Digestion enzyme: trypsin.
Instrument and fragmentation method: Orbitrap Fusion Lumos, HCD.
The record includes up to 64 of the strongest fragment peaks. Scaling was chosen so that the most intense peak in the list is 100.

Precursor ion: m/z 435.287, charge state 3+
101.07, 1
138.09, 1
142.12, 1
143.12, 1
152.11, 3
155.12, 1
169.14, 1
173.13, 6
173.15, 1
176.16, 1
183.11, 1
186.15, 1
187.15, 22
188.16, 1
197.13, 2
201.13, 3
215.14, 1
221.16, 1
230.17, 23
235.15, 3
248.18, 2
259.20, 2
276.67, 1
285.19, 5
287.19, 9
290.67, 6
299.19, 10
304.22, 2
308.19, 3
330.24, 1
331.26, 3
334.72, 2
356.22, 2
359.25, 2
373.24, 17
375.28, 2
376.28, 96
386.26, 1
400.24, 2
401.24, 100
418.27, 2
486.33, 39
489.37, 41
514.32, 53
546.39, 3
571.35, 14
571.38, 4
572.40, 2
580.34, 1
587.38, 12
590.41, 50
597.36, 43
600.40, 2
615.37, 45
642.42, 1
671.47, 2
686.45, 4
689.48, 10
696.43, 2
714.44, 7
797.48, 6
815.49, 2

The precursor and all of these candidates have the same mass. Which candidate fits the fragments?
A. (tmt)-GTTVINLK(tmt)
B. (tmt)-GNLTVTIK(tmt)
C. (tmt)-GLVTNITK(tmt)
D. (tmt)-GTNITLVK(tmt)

B fits best. Looking at matched b and y ions, we get 4 for A, 10 for B, 5 for C and 4 for D.

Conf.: high, 99%
Assigned peaks: b2 401.24, y1 376.28, b3 514.32, y3 590.41, b4 615.37, b4-H2O 597.36, y2 489.37, a3 486.33, tag ion 230.17, LT-CO internal 187.15, a2 373.24, a4 587.38, y4 689.48, b1 287.19, b5 714.44, TV-CO internal 173.13, b6-H2O 797.48, a5 686.45, TV internal 201.13, b5-H2O 696.43, y1-NH3 359.25, y4-H2O 671.47, b6 815.49, y3-H2O 572.40, a1 259.20, LT-H2O internal 197.13, TV-H2O internal 183.11, LT internal 215.14